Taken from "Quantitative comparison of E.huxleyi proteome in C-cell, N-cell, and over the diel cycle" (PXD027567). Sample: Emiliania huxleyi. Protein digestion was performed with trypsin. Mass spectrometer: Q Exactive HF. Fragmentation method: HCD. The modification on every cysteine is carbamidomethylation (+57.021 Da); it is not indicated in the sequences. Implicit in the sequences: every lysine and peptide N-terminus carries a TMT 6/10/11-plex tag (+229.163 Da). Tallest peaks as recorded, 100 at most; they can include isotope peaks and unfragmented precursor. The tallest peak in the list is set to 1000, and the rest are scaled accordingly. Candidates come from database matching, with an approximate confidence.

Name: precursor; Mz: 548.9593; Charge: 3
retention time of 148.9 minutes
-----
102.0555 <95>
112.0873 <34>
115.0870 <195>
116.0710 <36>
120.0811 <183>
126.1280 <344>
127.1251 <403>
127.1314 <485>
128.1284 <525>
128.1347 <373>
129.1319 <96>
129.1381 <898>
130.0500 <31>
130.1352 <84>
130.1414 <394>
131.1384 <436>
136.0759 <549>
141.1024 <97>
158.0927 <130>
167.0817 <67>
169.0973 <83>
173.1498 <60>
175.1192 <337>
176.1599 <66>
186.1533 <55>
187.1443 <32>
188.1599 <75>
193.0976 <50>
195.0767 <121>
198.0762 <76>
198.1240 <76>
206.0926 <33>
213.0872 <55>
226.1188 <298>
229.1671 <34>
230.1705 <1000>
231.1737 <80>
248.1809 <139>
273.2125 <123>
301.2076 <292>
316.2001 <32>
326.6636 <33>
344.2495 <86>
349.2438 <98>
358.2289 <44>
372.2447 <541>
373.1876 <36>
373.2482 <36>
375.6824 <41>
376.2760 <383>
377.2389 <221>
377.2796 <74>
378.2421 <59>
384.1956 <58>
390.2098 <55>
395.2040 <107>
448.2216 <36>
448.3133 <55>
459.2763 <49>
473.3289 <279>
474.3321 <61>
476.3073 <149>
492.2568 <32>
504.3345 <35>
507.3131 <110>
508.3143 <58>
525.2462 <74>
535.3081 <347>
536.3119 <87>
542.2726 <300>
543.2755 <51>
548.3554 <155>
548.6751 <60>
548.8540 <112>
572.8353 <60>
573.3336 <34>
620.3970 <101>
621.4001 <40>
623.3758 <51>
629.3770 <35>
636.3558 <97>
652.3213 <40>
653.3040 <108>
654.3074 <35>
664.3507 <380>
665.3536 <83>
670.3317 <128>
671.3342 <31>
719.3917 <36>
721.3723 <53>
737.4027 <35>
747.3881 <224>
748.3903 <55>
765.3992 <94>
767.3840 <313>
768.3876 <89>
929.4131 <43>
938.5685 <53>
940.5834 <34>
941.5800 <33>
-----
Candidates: {"AAYETLPQFGYR": "99%"}
Elemental formula: C74[13C]4H114N17[15N]O21
Mass error: +3.1 ppm
Matched intensity: 73%
Cleavages seen: 10 of 11
Residues the ladder does not order: G10-Y11
Interpreted peaks:
mz,ion
102.06,E immonium
112.09,R-NH3 immonium
120.08,F immonium
126.13,reporter ion
127.13,reporter ion
127.13,reporter ion
128.13,reporter ion
128.13,reporter ion
129.13,reporter ion
129.14,reporter ion
130.14,reporter ion
130.14,reporter ion
131.14,reporter ion
136.08,Y immonium
158.09,y1-NH3
175.12,y1
198.12,int. PQ-CO
226.12,int. PQ
230.17,cleaved tag
231.17,cleaved tag+i
273.21,a1
301.21,b1
344.25,a2
372.24,b2
373.19,int. PQF
373.25,b2+i
375.68,y6-NH3²⁺
384.20,y6²⁺
395.20,y3
507.31,a3
508.31,a3+i
525.25,y4-NH3
535.31,b3
536.31,b3+i
542.27,y4
543.28,y4+i
636.36,a4
653.30,y5-NH3
654.31,y5-NH3+i
664.35,b4
665.35,b4+i
670.33,y5
671.33,y5+i
737.40,a5
747.39,b5-H2O
748.39,b5-H2O+i
765.40,b5
767.38,y6
768.39,y6+i